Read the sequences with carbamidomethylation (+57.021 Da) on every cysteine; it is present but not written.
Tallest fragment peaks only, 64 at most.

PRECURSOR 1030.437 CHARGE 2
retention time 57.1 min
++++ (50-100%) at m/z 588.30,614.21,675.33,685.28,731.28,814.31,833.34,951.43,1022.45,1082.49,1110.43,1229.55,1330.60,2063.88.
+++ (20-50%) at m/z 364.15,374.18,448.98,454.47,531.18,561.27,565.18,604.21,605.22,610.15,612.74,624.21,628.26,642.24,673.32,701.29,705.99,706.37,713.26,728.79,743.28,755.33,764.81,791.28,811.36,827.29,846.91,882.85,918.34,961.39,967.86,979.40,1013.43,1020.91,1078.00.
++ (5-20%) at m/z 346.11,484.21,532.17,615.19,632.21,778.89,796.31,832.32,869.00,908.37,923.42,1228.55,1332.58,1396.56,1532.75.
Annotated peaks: no ion series assigned
Interpretation: unknown

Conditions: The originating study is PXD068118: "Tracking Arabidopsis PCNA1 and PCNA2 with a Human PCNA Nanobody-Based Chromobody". Species of origin: Arabidopsis thaliana. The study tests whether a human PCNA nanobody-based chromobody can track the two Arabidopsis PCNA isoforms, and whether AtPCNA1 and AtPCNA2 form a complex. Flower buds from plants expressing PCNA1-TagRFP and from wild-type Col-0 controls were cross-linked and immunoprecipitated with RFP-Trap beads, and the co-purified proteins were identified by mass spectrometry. Recorded for this sample: material: flower buds; genotype: pPCNA1-PCNA1-TagRFP expressing; treatment: pull-down with RFP-Trap; extract: formaldehyde cross-linked RFP-Trap immunoprecipitate. For digestion, trypsin was used. Spectra from timsTOF Pro 2.